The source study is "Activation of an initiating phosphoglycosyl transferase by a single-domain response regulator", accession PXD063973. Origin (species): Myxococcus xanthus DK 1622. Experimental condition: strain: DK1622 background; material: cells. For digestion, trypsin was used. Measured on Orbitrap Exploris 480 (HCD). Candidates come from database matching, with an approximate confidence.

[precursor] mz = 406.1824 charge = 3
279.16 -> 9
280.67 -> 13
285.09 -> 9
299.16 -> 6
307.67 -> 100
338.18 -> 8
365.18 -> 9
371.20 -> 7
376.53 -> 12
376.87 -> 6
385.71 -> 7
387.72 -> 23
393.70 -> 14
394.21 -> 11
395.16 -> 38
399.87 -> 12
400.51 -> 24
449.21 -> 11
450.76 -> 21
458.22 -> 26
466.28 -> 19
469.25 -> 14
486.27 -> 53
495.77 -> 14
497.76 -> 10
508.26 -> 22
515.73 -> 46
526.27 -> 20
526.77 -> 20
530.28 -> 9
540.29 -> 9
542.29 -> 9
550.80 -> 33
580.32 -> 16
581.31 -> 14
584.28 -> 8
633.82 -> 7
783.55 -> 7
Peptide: WDEGN(+0.98)GPERR - secure
PTMs: deamidation on N5
Formula: C50H73N17O19
Cleavages seen: 6 of 9
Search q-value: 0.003
Protein's organism: Myxococcus xanthus
Observed mass: 1215.525 Da
Order not fixed by the main ion series: P7-R10
Peak annotations: y4²⁺ = 279.16, y5²⁺ = 307.67, y6²⁺ = 365.18, y7²⁺ = 393.70, y8²⁺ = 458.22, y9²⁺ = 515.73, y4-NH3 = 540.29, y5-NH3²⁺ = 299.16, y8-H2O²⁺ = 449.21, precursor-NH3³⁺ = 400.51